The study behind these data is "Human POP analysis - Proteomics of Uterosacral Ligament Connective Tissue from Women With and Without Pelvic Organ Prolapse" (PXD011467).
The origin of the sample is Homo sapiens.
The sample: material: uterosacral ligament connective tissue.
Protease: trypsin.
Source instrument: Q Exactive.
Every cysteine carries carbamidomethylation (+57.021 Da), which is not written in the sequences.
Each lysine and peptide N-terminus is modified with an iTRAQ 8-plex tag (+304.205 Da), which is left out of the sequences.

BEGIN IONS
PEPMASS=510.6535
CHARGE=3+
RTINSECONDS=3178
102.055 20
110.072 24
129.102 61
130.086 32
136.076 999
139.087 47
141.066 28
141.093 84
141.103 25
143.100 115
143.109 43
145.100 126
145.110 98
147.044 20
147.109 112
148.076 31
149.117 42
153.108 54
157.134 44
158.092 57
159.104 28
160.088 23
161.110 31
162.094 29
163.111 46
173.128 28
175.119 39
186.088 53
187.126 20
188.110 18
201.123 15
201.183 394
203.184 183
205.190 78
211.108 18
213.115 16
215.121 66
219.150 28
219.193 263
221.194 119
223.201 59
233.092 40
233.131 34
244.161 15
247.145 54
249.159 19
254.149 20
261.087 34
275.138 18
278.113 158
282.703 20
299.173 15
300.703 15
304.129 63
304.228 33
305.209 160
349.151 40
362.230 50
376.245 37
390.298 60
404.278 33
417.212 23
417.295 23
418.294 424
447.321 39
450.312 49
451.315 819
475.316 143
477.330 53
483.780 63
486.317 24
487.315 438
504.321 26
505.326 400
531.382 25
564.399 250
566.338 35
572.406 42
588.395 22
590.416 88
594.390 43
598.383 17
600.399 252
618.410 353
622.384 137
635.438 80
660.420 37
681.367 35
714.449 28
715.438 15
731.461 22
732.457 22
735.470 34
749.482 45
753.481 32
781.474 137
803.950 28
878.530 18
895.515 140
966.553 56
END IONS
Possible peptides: {"LSIYNALK": "almost certain"}
Modified residues: only the fixed ones | Molecular formula: C57[13C]14H120N16[15N]2O18 | Mass error: -3.4 ppm | Bond coverage: 7 of 7 | Source protein: Plectin (PLEC, Q15149) | Organism: Homo sapiens | Measured neutral mass: 1528.939 Da
Annotated peaks: 451.315 is y(1); 564.399 is y(2); 282.703 is y(2)++; 635.438 is y(3); 749.482 is y(4); 418.294 is b(1); 505.326 is b(2); 618.410 is b(3); 781.474 is b(4); 895.515 is b(5); 966.553 is b(6); 732.457 is y(4)-NH3; 487.315 is b(2)-H2O; 600.399 is b(3)-H2O; 390.298 is a(1); 477.330 is a(2); 590.416 is a(3); 753.481 is a(4); 158.092 is internal NA-CO; 173.128 is internal SI-CO; 186.088 is internal NA; 201.123 is internal SI; 278.113 is internal YN; 349.151 is internal YNA; 136.076 is Y immonium; 305.209 is tag ion